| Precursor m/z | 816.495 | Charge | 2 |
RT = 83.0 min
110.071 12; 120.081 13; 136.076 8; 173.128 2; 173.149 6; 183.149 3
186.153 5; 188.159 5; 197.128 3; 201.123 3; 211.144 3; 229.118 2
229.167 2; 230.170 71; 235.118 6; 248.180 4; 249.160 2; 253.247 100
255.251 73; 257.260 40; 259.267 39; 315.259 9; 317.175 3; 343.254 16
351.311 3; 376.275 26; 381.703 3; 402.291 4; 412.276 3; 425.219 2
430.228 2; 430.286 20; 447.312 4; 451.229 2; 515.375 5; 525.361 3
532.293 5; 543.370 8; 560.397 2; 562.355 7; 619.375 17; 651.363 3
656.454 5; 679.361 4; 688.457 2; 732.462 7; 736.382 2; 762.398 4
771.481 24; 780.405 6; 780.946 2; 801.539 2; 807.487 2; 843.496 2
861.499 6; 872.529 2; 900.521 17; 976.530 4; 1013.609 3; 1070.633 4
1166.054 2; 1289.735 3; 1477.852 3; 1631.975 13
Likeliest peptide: [TMT6plex]-LSLLDEIGWK[TMT6plex], 99%
PTMs: a TMT 6/10/11-plex tag on the N-terminus and a TMT 6/10/11-plex tag on K10 | Bonds covered: 9 of 9 | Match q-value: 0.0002 | Protein match: tripeptidyl-peptidase II (KIW84_012936, A0A9D5BIU3) | Location: 1308-1317
Ion assignments:
tag ion: 230.170
a_1: 315.259
b_1: 343.254
y_1: 376.275
a_2: 402.291
b_2-H2O: 412.276
b_2: 430.286
a_3: 515.375
b_3-H2O: 525.361
b_3: 543.370
y_2: 562.355
y_3: 619.375
b_4: 656.454
y_4: 732.462
b_5: 771.481
p-H2O++: 807.487
y_5-H2O: 843.496
y_5: 861.499
a_6: 872.529
b_6: 900.521
y_6: 976.530
b_7: 1013.609
b_8: 1070.633
y_9: 1289.735
p: 1631.975

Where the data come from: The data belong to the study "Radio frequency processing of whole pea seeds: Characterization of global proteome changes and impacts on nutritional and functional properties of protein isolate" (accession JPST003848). This one is from Lathyrus oleraceus subsp. oleraceus. Sample conditions: material: seed protein isolate. Protein digestion was performed with trypsin. The spectra were recorded on Q Exactive.